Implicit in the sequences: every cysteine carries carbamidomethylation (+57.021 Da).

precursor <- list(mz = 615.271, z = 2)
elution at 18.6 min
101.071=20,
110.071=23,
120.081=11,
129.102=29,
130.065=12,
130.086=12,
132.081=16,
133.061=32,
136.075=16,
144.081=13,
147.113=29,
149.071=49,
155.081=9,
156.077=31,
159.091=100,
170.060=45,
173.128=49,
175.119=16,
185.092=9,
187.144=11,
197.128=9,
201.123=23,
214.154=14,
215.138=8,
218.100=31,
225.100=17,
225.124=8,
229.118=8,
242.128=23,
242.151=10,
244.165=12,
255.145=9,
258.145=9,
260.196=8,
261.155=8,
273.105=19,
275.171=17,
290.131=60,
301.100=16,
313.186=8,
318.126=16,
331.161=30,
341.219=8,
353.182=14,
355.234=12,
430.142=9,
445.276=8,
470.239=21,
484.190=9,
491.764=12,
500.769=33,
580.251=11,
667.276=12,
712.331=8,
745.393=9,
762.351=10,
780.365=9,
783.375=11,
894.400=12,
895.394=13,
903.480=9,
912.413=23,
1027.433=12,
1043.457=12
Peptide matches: {"WMEANQHSLN": 0.99}
Mods: none; Formula: C52H76N16O17S; Intensity explained: 31%; Bonds covered: 6 of 9; Organism: Homo sapiens; Cleavage: one end was not made by the enzyme
Labelled peaks: y1 (133.061); y4 (470.239); y6 (712.331); y7 (783.375); y8 (912.413); y9 (1043.457); b2 (318.126); y2-NH3 (229.118); y8-H2O (894.400); y8-NH3 (895.394); b8-NH3^2 (484.190); a2 (290.131); imm. Q (101.071); imm. H (110.071); imm. W (159.091)

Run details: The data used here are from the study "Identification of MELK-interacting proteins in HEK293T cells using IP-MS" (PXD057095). Sample: Homo sapiens. The study looks for actin-binding proteins that interact with the kinase MELK, which supports coronavirus infection by stabilising the actin cytoskeleton. HEK293T cells were transfected with FLAG-tagged MELK or an empty vector, and anti-FLAG co-immunoprecipitates were identified by mass spectrometry. Conditions of this sample: strain: HEK293T; material: cell lysate; extract: anti-FLAG immunoprecipitate, 3×FLAG peptide eluate; time: 48 h after transfection. Proteolytic enzyme: trypsin. Setup: Q Exactive HF, HCD.